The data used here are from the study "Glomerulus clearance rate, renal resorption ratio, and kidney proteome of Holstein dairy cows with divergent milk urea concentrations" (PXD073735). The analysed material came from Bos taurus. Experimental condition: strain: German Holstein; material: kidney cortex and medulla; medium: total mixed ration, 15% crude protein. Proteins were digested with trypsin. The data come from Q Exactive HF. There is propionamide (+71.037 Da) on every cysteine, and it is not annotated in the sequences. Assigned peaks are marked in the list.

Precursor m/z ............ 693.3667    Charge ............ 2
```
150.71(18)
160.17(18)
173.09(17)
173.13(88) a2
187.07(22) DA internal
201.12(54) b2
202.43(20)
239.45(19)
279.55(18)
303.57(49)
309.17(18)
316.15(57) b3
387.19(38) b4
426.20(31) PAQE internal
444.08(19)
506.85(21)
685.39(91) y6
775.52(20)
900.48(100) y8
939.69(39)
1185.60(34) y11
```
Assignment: SLDAVSQPAQELK (90%)
Modifications: none | Chemical formula: C59H100N16O22 | Calculated mass: 1384.7198 Da | Mass error: -0.7 ppm | Share of listed intensity explained: 65%